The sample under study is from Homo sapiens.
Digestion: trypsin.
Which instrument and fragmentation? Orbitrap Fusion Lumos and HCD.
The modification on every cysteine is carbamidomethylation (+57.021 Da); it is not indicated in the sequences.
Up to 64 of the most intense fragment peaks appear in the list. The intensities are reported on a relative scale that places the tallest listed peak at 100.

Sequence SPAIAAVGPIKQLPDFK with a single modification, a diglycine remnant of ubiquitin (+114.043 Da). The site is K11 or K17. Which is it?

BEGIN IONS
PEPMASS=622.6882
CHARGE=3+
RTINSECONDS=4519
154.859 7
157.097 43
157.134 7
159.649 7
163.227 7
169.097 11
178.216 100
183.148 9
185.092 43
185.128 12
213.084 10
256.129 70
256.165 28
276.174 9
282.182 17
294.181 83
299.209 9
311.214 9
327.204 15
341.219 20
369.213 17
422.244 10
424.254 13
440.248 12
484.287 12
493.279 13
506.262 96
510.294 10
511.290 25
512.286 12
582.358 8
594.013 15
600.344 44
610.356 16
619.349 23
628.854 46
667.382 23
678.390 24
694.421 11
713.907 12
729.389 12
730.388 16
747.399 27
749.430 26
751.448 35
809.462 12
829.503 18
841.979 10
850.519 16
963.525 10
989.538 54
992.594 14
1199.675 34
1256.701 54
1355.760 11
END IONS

For y2 at 294.181, y4 at 506.262 and y6 at 747.399, K11 gives a match and placement on K17 gives none. Position of the modification: K11. Written out: SPAIAAVGPIK(+114.04)QLPDFK.

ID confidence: 0.99
Ion assignments:
a2 157.10
int AI-28 157.13
int PA 169.10
b2 185.09
int AI 185.13
b3 256.13
int AIA 256.17
int PAI 282.18
y2 294.18
int AIAA 327.20
a4 341.22
b4 369.21
b5-18 422.24
int PAIAA 424.25
b5 440.25
int IK(+114.04)Q 484.29
b6-18 493.28
y4 506.26
b6 511.29
a7 582.36
y9^2+ 600.34
b7 610.36
y5 619.35
y10^2+ 628.85
b8 667.38
y11^2+ 678.39
int PIK(+114.04)QL 694.42
y12^2+ 713.91
y6-18 729.39
y6-17 730.39
y6 747.40
y13^2+ 749.43
y7 989.54
y9 1199.68
y10 1256.70
y11 1355.76